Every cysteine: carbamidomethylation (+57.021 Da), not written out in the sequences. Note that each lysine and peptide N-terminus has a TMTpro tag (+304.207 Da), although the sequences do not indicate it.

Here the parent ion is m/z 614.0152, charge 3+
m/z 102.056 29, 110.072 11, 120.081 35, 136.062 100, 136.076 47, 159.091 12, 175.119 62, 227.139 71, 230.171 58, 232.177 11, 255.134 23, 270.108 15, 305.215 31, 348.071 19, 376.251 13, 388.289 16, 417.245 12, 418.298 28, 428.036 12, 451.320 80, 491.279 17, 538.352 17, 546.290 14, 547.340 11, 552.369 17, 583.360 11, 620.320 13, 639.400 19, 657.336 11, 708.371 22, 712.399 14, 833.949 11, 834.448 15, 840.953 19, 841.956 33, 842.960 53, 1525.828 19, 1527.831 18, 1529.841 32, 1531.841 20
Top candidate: ADEIKEELER
Estimated probability: 0.90
Close rivals: none
PTMs: only the fixed ones; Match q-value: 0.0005; Measured neutral mass: 1839.024 Da; Order not shown by the fragments: I4-K5, L8-E9
Fragment ions:
102.056: imm E
175.119: y1
305.215: whole tag
376.251: b1
417.245: y3
491.279: b2
546.290: y4
583.360: b5^2
620.320: b3
712.399: b7^2

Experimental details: Source organism: Arabidopsis thaliana. Recorded for this sample: material: seedlings; medium: MS solid medium. Protein cleavage by trypsin. How were the spectra acquired? On Q Exactive HF, using HCD.